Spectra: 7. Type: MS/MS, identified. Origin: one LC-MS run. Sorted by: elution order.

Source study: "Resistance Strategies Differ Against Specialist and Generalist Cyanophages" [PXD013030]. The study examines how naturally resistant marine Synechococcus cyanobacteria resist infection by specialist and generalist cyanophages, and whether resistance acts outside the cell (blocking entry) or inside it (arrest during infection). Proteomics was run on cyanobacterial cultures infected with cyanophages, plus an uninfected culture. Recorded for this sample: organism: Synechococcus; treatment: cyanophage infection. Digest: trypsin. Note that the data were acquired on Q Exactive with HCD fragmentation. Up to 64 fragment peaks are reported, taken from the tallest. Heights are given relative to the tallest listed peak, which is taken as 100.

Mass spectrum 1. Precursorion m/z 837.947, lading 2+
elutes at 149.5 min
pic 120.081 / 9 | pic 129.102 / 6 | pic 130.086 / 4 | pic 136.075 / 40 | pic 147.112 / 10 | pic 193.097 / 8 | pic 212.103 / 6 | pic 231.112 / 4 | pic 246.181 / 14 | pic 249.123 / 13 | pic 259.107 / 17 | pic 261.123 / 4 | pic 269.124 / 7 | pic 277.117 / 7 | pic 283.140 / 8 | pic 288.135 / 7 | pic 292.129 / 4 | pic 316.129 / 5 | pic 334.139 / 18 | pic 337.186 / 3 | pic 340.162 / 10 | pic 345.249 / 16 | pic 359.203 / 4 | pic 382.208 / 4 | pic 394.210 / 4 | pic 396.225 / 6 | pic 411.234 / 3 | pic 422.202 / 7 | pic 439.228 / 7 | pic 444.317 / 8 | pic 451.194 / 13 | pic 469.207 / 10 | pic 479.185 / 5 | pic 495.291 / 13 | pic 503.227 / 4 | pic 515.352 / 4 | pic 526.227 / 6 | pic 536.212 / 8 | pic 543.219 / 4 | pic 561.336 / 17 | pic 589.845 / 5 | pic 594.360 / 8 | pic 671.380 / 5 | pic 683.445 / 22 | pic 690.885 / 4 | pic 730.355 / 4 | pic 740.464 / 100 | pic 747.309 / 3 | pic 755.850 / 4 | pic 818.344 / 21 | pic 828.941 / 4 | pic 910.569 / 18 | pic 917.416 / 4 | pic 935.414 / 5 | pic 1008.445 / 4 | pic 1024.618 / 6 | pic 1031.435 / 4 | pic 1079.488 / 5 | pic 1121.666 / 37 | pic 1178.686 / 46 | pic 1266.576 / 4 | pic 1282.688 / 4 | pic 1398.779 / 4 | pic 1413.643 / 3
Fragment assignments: 120.081 -> immonium F | 129.102 -> y1-H2O | 130.086 -> y1-NH3 | 136.075 -> immonium Y | 147.112 -> y1 | 212.103 -> internal-PN | 246.181 -> y2 | 249.123 -> a2 | 259.107 -> b2-H2O | 269.124 -> internal-GPN | 277.117 -> b2 | 283.140 -> internal-PNA | 316.129 -> b3-H2O | 334.139 -> b3 | 340.162 -> internal-GPNA | 345.249 -> y3 | 382.208 -> internal-PNAV | 439.228 -> internal-PNAVG | 444.317 -> y4 | 515.352 -> y5 | 536.212 -> b5-H2O | 561.336 -> y12(2+) | 589.845 -> y13(2+) | 671.380 -> y14(2+) | 683.445 -> y7 | 740.464 -> y8 | 747.309 -> b7-H2O | 818.344 -> b8-H2O | 828.941 -> prec-H2O(2+) | 910.569 -> y10 | 917.416 -> b9-H2O | 1024.618 -> y11 | 1121.666 -> y12 | 1178.686 -> y13 | 1398.779 -> y15
Best hit: EFGYGPNAVGPAAVVVK, probability 99%
Modified residues: none
Theoretical neutral mass: 1673.8777 Da
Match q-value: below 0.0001

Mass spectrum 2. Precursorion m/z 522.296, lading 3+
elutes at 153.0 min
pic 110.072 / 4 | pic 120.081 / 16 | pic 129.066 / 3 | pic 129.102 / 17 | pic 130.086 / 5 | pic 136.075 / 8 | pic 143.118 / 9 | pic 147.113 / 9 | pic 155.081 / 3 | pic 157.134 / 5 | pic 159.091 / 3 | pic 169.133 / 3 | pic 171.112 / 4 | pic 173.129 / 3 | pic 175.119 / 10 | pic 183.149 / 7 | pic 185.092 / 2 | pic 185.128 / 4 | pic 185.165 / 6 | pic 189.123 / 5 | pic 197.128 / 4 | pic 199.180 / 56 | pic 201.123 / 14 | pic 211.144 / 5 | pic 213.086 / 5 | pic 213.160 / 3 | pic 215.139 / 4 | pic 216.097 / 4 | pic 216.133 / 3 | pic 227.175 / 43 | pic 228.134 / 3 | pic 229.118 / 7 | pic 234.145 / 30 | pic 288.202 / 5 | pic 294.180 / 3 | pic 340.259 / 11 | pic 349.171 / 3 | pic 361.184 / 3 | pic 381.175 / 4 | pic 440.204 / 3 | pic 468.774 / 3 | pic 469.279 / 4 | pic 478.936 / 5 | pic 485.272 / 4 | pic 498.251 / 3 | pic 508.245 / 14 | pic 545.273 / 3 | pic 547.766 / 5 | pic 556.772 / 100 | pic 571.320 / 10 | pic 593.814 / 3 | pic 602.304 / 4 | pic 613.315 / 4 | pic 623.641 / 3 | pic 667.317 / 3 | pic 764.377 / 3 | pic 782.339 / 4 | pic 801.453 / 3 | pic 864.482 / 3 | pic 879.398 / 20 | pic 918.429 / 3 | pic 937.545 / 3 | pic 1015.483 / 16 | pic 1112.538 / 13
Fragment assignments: 110.072 -> immonium H | 120.081 -> immonium F | 129.102 -> y1-H2O | 130.086 -> y1-NH3 | 147.113 -> y1 | 155.081 -> internal-PG | 183.149 -> internal-LP-CO | 199.180 -> a2 | 211.144 -> internal-LP | 216.133 -> y2-H2O | 227.175 -> b2 | 234.145 -> y2 | 340.259 -> b3 | 349.171 -> y3 | 381.175 -> internal-PPGE | 508.245 -> y9(2+) | 547.766 -> y10-H2O(2+) | 556.772 -> y10(2+) | 613.315 -> y11(2+) | 667.317 -> internal-PGEHFV | 918.429 -> y8 | 1015.483 -> y9 | 1112.538 -> y10
Best hit: ILLLPPGEHFVDSK, probability 99%
Modified residues: none
Theoretical neutral mass: 1563.8661 Da
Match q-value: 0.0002

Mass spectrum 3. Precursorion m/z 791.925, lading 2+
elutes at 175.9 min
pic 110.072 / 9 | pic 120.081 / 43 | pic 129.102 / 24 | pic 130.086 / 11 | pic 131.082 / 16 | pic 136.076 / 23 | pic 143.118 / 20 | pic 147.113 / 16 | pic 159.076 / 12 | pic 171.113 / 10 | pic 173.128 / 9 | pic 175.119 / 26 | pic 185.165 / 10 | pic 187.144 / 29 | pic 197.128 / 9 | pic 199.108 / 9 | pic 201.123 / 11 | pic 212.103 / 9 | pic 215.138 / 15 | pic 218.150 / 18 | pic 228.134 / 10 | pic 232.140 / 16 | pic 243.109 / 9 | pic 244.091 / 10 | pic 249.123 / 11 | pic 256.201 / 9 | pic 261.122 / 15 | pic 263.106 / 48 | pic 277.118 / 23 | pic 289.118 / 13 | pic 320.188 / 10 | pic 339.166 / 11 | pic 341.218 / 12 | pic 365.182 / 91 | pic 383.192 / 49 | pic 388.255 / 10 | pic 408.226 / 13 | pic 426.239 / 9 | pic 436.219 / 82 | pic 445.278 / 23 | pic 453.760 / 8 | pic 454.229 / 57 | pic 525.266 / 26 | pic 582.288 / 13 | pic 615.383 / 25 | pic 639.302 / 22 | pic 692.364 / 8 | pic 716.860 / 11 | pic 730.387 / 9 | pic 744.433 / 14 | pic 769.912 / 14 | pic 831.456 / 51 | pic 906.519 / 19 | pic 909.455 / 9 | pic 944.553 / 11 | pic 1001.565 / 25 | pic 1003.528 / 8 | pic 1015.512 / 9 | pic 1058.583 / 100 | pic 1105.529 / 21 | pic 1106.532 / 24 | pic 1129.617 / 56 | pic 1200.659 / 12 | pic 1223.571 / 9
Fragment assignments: 129.102 -> y1-H2O | 130.086 -> y1-NH3 | 131.082 -> internal-GT-CO | 143.118 -> internal-LG-CO | 147.113 -> y1 | 159.076 -> internal-GT | 171.113 -> internal-LG | 197.128 -> a2 | 201.123 -> y2-NH3 | 218.150 -> y2 | 228.134 -> internal-GGL | 341.218 -> internal-LGGI | 365.182 -> b4-H2O | 383.192 -> b4 | 388.255 -> y4 | 436.219 -> b5-H2O | 445.278 -> y5 | 454.229 -> b5 | 525.266 -> b6 | 582.288 -> b7 | 615.383 -> y7 | 831.456 -> y9 | 1001.565 -> y11 | 1058.583 -> y12 | 1129.617 -> y13 | 1200.659 -> y14
Best hit: [-17.0265]-QLGTAAGGLSEGLGGIAK, probability 99%
Modified residues: cyclisation to pyroglutamate on the N-terminus
Theoretical neutral mass: 1581.8362 Da
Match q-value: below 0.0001

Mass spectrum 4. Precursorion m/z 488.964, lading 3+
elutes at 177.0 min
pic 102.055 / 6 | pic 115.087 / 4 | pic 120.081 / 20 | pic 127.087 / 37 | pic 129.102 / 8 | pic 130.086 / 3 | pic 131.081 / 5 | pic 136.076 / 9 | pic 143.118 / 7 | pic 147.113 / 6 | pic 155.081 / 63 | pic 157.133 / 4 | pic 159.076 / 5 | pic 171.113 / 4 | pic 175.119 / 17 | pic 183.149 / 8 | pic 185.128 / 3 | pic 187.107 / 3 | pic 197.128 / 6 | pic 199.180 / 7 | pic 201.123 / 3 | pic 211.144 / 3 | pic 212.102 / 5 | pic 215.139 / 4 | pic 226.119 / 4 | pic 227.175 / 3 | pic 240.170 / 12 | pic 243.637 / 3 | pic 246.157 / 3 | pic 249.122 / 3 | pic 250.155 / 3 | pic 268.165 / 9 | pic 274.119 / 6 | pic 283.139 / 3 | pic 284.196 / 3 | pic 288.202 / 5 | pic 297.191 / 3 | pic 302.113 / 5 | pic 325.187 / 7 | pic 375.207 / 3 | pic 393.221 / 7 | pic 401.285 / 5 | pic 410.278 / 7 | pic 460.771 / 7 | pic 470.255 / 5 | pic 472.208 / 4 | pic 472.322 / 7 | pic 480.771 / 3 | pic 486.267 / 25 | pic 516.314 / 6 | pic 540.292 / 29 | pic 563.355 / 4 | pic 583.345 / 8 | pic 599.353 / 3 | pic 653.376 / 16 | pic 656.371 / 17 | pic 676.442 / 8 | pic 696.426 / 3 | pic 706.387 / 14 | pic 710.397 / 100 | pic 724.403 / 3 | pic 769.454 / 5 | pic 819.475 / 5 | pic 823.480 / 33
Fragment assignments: 102.055 -> immonium E | 129.102 -> y1-H2O | 130.086 -> y1-NH3 | 147.113 -> y1 | 187.107 -> y2-NH3 | 199.180 -> a2 | 227.175 -> b2 | 243.637 -> y5(2+) | 486.267 -> y5 | 583.345 -> b6 | 599.353 -> y6 | 656.371 -> y7 | 696.426 -> b7 | 769.454 -> y8
Best hit: LLAEVGIIGLPNAGK, probability 90%
Modified residues: none
Theoretical neutral mass: 1463.8712 Da
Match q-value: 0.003

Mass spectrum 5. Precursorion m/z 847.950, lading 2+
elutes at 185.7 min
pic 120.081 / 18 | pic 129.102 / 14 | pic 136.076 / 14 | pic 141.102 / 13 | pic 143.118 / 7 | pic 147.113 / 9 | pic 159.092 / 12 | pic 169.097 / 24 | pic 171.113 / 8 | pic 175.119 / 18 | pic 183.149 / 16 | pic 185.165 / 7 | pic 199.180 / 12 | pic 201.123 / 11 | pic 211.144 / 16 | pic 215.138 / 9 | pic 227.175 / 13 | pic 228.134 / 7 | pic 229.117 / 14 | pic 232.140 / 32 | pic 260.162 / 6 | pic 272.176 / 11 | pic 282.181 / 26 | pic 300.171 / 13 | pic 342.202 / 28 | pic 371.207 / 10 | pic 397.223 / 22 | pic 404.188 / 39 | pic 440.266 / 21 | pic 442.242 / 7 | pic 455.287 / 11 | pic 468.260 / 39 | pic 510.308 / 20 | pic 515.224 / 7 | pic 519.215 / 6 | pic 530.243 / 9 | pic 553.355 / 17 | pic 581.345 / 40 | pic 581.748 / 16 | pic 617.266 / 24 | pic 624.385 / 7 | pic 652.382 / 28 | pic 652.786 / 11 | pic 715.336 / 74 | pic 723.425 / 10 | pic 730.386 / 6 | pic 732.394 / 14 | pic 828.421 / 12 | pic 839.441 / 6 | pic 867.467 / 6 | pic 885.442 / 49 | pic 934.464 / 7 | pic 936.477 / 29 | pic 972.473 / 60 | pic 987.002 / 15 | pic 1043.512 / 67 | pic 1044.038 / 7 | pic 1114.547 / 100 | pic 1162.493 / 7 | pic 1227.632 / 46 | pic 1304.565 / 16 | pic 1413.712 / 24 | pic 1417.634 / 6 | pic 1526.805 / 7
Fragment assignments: 141.102 -> a2 | 143.118 -> internal-GL-CO | 159.092 -> immonium W | 169.097 -> b2 | 171.113 -> internal-GL | 175.119 -> y1 | 183.149 -> internal-PI-CO | 211.144 -> internal-PI | 232.140 -> y2 | 272.176 -> internal-IW-CO | 282.181 -> b3 | 300.171 -> internal-IW | 371.207 -> internal-WLA | 397.223 -> internal-PIW | 404.188 -> y4 | 440.266 -> a4 | 442.242 -> internal-WLAA | 468.260 -> b4 | 510.308 -> internal-PIWL | 519.215 -> y5 | 581.345 -> b5 | 624.385 -> a6 | 652.382 -> b6 | 715.336 -> y7 | 723.425 -> b7 | 828.421 -> y8 | 839.441 -> prec-NH3(2+) | 867.467 -> b9 | 885.442 -> y9 | 972.473 -> y10 | 1043.512 -> y11 | 1114.547 -> y12 | 1227.632 -> y13 | 1413.712 -> y14 | 1526.805 -> y15
Best hit: APIWLAASGLPVDGDGR, probability 99%
Modified residues: none
Theoretical neutral mass: 1693.8788 Da
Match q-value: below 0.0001

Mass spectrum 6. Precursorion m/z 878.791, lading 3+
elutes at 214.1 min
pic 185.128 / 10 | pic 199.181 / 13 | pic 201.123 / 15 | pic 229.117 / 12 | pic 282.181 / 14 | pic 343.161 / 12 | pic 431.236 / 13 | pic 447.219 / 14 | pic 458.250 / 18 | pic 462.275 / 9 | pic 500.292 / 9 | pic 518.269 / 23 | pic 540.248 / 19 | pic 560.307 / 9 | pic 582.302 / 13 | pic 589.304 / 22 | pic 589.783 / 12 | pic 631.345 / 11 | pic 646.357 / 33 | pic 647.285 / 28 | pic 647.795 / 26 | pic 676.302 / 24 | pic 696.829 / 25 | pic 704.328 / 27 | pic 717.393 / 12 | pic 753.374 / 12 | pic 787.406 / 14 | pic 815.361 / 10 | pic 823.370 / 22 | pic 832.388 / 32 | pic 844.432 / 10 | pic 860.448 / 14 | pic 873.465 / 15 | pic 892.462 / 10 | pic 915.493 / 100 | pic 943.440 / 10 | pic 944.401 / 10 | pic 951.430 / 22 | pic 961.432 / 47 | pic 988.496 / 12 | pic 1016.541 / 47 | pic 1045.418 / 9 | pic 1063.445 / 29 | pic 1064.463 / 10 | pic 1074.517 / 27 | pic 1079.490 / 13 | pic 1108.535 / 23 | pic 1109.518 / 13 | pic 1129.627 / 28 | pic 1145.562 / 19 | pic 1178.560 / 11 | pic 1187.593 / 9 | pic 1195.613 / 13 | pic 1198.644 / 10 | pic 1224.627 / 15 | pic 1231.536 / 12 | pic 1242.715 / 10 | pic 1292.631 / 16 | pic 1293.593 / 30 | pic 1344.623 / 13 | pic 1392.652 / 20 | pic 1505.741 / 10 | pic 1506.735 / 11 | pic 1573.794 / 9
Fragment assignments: 343.161 -> internal-QVD | 458.250 -> y9(2+) | 462.275 -> y4 | 540.248 -> b9(2+) | 589.783 -> b10(2+) | 646.357 -> y6 | 676.302 -> b6 | 696.829 -> b12(2+) | 717.393 -> y7 | 753.374 -> b13(2+) | 823.370 -> b7 | 860.448 -> b15(2+) | 915.493 -> y9 | 951.430 -> b8 | 1016.541 -> y10 | 1079.490 -> b9 | 1129.627 -> y11 | 1178.560 -> b10 | 1242.715 -> y12 | 1293.593 -> b11 | 1392.652 -> b12 | 1505.741 -> b13 | 1506.735 -> b13+i
Best hit: RDFDAAFQQVDVLLTPTAPSPAFK, probability 99%
Modified residues: none
Theoretical neutral mass: 2633.3490 Da
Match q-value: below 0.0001

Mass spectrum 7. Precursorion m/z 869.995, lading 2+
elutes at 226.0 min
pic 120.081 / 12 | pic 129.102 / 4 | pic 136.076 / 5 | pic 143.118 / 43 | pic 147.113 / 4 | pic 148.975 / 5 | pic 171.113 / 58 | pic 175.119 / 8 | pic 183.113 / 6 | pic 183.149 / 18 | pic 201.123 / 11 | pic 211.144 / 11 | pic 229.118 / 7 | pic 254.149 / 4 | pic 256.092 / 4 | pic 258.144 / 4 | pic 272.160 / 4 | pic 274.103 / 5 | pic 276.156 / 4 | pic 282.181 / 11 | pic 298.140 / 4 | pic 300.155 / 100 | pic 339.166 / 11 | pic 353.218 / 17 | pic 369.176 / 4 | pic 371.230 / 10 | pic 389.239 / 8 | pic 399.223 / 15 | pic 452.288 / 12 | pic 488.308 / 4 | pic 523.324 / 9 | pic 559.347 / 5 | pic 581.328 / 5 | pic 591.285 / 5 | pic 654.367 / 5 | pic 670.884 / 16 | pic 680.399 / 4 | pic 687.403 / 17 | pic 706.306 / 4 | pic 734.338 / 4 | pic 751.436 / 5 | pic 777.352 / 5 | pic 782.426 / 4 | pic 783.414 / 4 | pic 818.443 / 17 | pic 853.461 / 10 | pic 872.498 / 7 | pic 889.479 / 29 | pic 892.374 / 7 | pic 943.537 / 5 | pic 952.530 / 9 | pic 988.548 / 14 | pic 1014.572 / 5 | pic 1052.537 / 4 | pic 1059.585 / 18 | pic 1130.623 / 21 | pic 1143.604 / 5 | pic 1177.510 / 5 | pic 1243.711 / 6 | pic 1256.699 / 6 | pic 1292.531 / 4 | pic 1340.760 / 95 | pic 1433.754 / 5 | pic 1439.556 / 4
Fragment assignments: 129.102 -> y1-H2O | 143.118 -> a2 | 147.113 -> y1 | 171.113 -> b2 | 183.149 -> internal-PI-CO | 201.123 -> internal-EV-CO | 211.144 -> internal-PI | 229.118 -> internal-EV | 258.144 -> y2-H2O | 272.160 -> a3 | 276.156 -> y2 | 282.181 -> internal-PIA | 300.155 -> b3 | 353.218 -> internal-PIAA | 371.230 -> y3-H2O | 389.239 -> y3 | 399.223 -> b4 | 452.288 -> internal-PIAAV | 488.308 -> y4 | 523.324 -> internal-PIAAVA | 559.347 -> y5 | 670.884 -> y14(2+) | 680.399 -> b7 | 687.403 -> y7 | 751.436 -> b8 | 818.443 -> y8 | 889.479 -> y9 | 988.548 -> y10 | 1059.585 -> y11 | 1130.623 -> y12 | 1243.711 -> y13 | 1340.760 -> y14
Best hit: GIEVPIAAVAMGAAVIEK, probability 99%
Modified residues: none
Theoretical neutral mass: 1737.9699 Da
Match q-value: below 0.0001